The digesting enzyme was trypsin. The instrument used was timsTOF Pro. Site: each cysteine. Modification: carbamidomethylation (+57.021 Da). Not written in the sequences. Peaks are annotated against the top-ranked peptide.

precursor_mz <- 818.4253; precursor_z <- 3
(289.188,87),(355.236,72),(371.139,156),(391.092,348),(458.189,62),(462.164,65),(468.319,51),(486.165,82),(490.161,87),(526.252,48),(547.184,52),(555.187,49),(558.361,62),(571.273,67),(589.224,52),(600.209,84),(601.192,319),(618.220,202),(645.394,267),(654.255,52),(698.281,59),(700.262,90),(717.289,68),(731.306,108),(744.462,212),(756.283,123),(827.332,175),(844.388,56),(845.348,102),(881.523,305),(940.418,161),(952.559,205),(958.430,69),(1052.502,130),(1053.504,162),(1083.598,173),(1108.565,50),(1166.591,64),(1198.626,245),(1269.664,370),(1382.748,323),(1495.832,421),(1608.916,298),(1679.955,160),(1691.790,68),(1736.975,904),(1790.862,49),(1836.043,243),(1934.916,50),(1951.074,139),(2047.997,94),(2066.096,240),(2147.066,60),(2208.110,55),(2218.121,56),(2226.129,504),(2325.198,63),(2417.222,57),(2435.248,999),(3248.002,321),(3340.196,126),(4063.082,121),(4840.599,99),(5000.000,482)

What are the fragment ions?
289.188 -> y3, 355.236 -> internal LVAA, 391.092 -> internal CDD, 490.161 -> internal CDDV, 558.361 -> y6, 645.394 -> y7, 731.306 -> b6, 744.462 -> y8, 881.523 -> y9, 940.418 -> b9-18, 952.559 -> y10, 958.430 -> b9, 1053.504 -> b10-18, 1083.598 -> y11, 1166.591 -> b11-18, 1198.626 -> y12, 1269.664 -> y13, 1382.748 -> y14, 1495.832 -> y15, 1691.790 -> b16-18, 1790.862 -> b17-18, 1934.916 -> b19-18, 2047.997 -> b20-18, 2147.066 -> b21-18, 2218.121 -> b22-18, 2325.198 -> y23

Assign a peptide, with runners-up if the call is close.
QICDDVGAVLLADMAHVSGLVAAK (0.99)